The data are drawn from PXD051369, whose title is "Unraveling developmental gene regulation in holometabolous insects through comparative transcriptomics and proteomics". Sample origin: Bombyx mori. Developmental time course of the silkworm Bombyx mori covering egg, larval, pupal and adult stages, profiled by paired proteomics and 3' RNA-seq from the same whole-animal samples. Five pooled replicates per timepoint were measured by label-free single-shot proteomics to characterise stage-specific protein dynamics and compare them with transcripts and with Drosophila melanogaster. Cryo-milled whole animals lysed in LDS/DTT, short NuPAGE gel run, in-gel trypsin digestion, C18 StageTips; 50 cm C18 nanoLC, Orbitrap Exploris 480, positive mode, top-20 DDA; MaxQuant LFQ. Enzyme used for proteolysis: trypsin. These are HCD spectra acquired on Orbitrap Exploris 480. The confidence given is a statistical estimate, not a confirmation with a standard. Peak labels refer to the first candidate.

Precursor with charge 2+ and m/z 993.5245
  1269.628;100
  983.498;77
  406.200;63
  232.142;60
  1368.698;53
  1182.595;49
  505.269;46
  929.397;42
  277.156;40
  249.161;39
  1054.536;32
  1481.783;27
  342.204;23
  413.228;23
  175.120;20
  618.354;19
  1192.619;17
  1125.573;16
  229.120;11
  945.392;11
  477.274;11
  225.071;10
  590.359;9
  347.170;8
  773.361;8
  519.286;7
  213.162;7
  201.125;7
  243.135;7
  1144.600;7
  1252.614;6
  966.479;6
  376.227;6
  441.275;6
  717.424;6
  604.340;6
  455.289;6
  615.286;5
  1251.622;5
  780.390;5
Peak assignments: y1 (175.12), y3 (413.23), y5 (615.29), y7 (773.36), y9 (983.50), y10 (1054.54), y11 (1125.57), y12 (1182.60), y13 (1269.63), y14 (1368.70), y15 (1481.78), b2 (277.16), b3 (406.20), b4 (505.27), b5 (618.35), b6 (717.42), y9-NH3 (966.48), y13-H2O (1251.62), a2 (249.16), a4 (477.27), a5 (590.36), internal LS (201.13), internal VL (213.16), internal EV (229.12), internal IE (243.14), internal IEV (342.20), internal EVLV (441.28), internal IEVL (455.29)
Proposed sequence: YIEVLVSGAAPLSASDTHR
Certainty: firm, 99%
Modifications: none
Elemental formula: C87H140N24O29
Intensity explained: 80%
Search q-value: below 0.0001
From protein: Luciferin 4-monooxygenase (101747041, A0A8R1WI92)
Position in protein: 330-348
Protein's organism: Bombyx mori
Neutral mass: 1985.034 Da